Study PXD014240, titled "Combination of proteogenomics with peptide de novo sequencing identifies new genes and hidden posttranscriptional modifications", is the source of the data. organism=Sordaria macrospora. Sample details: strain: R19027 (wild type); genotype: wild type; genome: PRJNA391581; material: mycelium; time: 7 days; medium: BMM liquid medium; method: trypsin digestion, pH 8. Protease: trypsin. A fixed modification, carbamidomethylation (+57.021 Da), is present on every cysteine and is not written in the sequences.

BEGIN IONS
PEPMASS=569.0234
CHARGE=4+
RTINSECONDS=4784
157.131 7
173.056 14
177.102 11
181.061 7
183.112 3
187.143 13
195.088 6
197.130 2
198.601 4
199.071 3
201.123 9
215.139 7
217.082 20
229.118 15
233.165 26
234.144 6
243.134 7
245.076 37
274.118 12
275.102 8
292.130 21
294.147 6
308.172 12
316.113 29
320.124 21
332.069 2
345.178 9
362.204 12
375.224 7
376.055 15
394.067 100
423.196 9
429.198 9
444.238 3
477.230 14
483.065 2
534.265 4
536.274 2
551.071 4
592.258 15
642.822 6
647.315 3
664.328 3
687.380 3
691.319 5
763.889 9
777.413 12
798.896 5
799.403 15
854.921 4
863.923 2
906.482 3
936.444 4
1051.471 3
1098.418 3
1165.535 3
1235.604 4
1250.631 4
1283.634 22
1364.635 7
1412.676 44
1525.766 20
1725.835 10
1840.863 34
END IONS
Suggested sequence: N(+0.98)GFIDEALEGLREHVDDQSK (prob. 0.40)
Measured neutral mass: 2272.064 Da
Matched peaks:
ion	m/z
y12	1412.676
y16	1840.863
internal-DEA	316.113
y11	1283.634
b3	320.124
a3	292.130
y13	1525.766
y5	592.258
b2	173.056
y4	477.230
y3	362.204
y15	1725.835
y3-NH3	345.178
internal-IDEA	429.198
y2	234.144
y6	691.319
y14++	798.896